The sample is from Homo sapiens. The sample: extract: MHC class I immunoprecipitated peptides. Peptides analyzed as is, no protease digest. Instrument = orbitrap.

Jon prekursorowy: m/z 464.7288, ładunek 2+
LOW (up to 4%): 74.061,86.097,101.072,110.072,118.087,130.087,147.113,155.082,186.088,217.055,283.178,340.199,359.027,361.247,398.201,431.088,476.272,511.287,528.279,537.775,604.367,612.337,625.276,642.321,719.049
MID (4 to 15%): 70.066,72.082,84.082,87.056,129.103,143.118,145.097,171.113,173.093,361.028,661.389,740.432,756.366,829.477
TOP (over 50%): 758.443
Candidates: {"TANNSTHAL": "fairly confident, 90%"}
Mods: none; Intensity explained: 16%; Cleavages seen: 4 of 8; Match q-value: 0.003; From protein: BRISC complex subunit Abraxas 2 (ABRAXAS2, Q15018); Measured neutral mass: 927.443 Da; Residues the ladder does not order: T1-A2, S5-T6, H7-L9
Explained peaks: 145.097 (a2), 173.093 (b2), 756.366 (y7), 87.056 (immonium N), 74.061 (a1), 110.072 (immonium H), 340.199 (y3), 86.097 (immonium L/I), 642.321 (y6), 528.279 (y5), 155.082 (b2-H2O)